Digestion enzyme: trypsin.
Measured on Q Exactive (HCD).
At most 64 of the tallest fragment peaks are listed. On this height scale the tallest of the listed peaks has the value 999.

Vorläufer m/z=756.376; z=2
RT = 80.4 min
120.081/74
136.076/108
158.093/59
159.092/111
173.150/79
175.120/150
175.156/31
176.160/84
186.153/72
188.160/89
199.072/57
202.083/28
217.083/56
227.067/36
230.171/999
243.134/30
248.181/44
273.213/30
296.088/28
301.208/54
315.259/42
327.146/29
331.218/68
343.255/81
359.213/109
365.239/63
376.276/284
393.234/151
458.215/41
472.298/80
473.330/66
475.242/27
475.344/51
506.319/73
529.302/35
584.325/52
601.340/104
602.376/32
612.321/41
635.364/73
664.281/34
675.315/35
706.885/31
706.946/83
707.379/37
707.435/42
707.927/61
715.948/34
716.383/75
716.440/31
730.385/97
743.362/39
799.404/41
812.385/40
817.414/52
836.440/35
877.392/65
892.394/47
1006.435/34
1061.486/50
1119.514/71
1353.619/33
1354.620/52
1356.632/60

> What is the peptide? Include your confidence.
[+229.1629]-YLQ[+0.9840]SNSNNWR (confidence 0.99)

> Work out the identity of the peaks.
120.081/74 [?]
136.076/108 [Y immonium]
158.093/59 [y1-NH3]
159.092/111 [W immonium]
173.150/79 [?]
175.120/150 [y1]
175.156/31 [?]
176.160/84 [?]
186.153/72 [?]
188.160/89 [?]
199.072/57 [?]
202.083/28 [?]
217.083/56 [?]
227.067/36 [?]
230.171/999 [tag ion]
243.134/30 [?]
248.181/44 [?]
273.213/30 [?]
296.088/28 [?]
301.208/54 [?]
315.259/42 [?]
327.146/29 [?]
331.218/68 [?]
343.255/81 [?]
359.213/109 [?]
365.239/63 [a1]
376.276/284 [?]
393.234/151 [b1]
458.215/41 [y3-NH3]
472.298/80 [?]
473.330/66 [?]
475.242/27 [y3]
475.344/51 [?]
506.319/73 [b2]
529.302/35 [?]
584.325/52 [?]
601.340/104 [?]
602.376/32 [?]
612.321/41 [?]
635.364/73 [b3]
664.281/34 [?]
675.315/35 [?]
706.885/31 [?]
706.946/83 [?]
707.379/37 [?]
707.435/42 [?]
707.927/61 [?]
715.948/34 [?]
716.383/75 [?]
716.440/31 [?]
730.385/97 [?]
743.362/39 [?]
799.404/41 [?]
812.385/40 [?]
817.414/52 [?]
836.440/35 [b5]
877.392/65 [y7]
892.394/47 [?]
1006.435/34 [y8]
1061.486/50 [?]
1119.514/71 [y9]
1353.619/33 [?]
1354.620/52 [?]
1356.632/60 [?]